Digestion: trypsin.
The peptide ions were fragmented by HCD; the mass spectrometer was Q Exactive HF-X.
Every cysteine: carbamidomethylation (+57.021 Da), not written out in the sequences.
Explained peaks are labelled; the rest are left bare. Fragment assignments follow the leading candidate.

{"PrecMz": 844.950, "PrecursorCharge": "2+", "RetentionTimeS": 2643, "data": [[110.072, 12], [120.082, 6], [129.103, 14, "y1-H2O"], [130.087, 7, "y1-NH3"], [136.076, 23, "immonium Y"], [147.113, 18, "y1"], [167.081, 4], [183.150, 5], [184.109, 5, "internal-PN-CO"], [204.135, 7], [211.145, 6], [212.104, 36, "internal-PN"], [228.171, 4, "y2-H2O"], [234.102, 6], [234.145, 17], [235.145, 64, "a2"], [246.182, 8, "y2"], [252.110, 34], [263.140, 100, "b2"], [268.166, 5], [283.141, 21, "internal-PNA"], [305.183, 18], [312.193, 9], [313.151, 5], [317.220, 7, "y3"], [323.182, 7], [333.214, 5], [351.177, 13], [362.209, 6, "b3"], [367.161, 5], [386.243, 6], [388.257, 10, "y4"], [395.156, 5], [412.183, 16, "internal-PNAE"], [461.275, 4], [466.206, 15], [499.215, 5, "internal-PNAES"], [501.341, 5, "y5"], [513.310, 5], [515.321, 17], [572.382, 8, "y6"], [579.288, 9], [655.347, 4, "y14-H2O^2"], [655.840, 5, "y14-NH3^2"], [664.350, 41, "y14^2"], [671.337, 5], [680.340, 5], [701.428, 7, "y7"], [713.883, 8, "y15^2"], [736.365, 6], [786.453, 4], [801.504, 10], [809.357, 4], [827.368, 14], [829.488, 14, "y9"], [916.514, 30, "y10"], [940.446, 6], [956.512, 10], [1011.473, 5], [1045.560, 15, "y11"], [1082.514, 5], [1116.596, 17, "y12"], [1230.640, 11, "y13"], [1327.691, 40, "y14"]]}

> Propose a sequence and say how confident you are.
1) YVVPNAESGAEALAAVK, probability 99%

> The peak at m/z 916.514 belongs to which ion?
The peak at m/z 916.514 comes from y10, that is, the last 10 residues (SGAEALAAVK), charge 1+.

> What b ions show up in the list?
b2 and b3.

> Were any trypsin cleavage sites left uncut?
None were missed.